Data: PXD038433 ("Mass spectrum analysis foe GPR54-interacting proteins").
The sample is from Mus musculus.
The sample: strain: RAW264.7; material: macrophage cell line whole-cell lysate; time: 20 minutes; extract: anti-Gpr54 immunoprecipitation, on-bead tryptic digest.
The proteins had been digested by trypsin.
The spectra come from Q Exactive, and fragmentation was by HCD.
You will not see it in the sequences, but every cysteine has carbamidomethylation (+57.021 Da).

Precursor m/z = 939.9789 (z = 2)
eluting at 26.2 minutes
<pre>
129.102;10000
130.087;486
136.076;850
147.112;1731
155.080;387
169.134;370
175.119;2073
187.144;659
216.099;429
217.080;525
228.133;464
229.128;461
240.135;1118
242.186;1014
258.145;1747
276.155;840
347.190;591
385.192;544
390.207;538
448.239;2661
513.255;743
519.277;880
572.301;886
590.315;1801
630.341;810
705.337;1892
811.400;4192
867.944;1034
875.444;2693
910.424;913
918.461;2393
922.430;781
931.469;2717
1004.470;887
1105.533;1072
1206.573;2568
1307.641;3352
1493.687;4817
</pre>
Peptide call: (carb)-TLKGETTTEAVDAATAEK (90%)
PTMs: carbamylation on the N-terminus | Monoisotopic mass: 1877.9218 Da | Error: +11.4 ppm | Share of listed intensity explained: 79% | Bond coverage: 15 of 17 | Source protein: Immunoglobulin G-binding protein G (spg, P06654) | Protein's organism: Streptococcus sp. | Stretches of unproven order: G4-E5, A10-V11
Assignments: 129.102 y1-H2O+; 130.087 y1-NH3+; 147.112 y1+; 240.135 b2-H2O+; 242.186 internal LK; 258.145 b2+; 276.155 y2+; 347.190 y3+; 448.239 y4+; 519.277 y5+; 572.301 b5+; 590.315 y6+; 705.337 y7+; 811.400 y16++; 867.944 y17++; 875.444 b8+; 931.469 precursor-NH3++; 1004.470 b9+; 1105.533 y11+; 1206.573 y12+; 1307.641 y13+; 1493.687 y15+